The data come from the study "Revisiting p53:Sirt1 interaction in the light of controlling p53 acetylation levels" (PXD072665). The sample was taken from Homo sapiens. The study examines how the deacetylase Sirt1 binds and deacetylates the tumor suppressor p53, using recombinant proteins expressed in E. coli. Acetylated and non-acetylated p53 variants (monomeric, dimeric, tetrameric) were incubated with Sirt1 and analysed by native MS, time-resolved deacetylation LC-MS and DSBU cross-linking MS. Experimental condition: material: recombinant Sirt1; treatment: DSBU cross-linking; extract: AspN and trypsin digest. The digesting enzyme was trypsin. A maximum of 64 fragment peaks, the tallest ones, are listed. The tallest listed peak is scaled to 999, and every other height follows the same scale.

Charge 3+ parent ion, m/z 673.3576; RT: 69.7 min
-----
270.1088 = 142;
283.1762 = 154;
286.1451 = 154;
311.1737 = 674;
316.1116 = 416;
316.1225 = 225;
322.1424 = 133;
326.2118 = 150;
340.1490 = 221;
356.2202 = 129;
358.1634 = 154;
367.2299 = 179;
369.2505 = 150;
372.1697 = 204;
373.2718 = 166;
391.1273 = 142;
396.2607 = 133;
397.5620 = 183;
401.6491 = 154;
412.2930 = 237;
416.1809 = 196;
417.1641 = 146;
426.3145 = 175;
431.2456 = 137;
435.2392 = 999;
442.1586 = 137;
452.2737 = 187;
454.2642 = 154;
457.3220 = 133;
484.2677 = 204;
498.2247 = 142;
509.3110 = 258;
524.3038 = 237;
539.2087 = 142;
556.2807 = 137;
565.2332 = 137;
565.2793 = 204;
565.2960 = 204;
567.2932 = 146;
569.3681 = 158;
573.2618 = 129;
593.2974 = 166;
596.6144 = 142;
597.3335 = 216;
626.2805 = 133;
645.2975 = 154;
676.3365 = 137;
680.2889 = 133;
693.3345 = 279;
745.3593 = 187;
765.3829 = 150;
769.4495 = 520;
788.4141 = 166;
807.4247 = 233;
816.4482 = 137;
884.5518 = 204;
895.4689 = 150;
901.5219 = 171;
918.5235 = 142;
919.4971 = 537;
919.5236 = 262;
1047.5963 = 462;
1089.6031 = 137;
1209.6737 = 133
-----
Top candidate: DINTIEDAVKLLQ(deam)EC(cam)KK
Conf.: unlikely
Measured neutral mass: 2017.051 Da
Annotated peaks: 435.2392 = y3, 524.3038 = y8(2+), 693.3345 = y5, 788.4141 = y6-18, 895.4689 = y15(2+), 919.4971 = y7, 1047.5963 = y8